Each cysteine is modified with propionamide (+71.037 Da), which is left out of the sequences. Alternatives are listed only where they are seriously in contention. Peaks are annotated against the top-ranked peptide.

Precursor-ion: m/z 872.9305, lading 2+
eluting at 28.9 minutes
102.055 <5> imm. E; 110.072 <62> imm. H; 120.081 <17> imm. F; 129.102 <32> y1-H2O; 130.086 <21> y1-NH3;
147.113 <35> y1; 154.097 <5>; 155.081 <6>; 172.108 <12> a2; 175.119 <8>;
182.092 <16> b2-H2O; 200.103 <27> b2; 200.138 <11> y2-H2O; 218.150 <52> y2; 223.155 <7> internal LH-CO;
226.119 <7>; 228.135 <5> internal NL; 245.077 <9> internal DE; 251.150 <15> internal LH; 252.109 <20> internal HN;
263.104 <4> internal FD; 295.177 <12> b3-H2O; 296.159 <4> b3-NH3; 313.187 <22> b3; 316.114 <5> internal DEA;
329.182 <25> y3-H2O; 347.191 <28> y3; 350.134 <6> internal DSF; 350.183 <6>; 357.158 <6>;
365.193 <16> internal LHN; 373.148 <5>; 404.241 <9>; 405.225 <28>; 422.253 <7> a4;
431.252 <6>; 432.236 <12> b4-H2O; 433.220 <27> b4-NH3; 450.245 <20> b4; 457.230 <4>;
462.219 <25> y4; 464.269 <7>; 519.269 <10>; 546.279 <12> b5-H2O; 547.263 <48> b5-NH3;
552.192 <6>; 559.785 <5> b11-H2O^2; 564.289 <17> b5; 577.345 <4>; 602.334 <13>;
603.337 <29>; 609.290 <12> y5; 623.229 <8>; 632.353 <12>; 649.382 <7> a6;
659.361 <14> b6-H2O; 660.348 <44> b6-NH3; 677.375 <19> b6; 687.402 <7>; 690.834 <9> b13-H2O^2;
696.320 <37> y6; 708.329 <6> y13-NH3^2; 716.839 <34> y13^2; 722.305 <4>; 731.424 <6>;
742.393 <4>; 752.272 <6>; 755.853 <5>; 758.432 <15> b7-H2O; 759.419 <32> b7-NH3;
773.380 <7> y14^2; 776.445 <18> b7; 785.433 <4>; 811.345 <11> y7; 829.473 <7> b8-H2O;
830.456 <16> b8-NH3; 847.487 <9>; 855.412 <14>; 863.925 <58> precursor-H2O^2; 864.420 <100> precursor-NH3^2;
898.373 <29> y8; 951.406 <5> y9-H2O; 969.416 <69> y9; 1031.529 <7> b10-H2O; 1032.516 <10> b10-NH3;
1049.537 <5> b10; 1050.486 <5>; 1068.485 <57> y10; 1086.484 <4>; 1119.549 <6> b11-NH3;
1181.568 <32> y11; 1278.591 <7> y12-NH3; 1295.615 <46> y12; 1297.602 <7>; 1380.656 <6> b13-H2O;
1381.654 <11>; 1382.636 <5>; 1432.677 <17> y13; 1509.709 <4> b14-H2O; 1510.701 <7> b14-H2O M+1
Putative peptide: QALHNLVASDSFDEAK
Reliability: 99%
Elemental formula: C75H117N21O27
Error: +2.1 ppm
Explained intensity: 84%
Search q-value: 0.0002

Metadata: Digestion: trypsin. Instrument | Q Exactive.